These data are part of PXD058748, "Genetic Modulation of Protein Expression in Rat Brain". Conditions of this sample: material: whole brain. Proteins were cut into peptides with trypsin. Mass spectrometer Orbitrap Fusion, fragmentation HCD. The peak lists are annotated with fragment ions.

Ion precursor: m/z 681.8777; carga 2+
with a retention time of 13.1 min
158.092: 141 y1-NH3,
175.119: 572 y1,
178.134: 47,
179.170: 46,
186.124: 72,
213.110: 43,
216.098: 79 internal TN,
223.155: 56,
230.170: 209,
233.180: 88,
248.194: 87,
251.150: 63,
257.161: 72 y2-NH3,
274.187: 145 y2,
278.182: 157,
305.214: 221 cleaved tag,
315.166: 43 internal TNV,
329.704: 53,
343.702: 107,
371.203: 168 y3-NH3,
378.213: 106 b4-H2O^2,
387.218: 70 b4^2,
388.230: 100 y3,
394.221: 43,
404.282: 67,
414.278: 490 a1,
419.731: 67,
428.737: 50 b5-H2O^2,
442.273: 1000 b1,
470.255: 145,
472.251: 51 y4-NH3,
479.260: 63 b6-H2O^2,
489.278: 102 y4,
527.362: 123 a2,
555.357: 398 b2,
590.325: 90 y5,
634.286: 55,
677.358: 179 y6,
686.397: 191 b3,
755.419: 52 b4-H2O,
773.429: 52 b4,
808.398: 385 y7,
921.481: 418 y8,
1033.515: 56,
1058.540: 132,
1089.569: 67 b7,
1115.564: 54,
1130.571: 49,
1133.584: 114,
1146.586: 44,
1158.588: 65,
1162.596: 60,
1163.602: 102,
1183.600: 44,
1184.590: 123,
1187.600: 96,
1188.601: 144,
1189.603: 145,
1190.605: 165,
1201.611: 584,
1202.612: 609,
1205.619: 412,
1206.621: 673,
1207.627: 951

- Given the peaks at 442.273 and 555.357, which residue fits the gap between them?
  A difference of 113.084 is observed; it matches leucine or isoleucine (L/I), residue mass 113.084.

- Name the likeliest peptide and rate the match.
  (tmtpro)-HIMSTTNVR (0.99)

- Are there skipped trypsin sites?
  No missed sites.

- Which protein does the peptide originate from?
  Vesicular glutamate transporter 1 (Slc17a7, Q62634), residues 369 to 377.

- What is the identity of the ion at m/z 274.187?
  m/z 274.187 is due to y2, that is, the last 2 residues (VR), charge 1+.

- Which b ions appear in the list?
  b1, b2, b3, b4 and b7.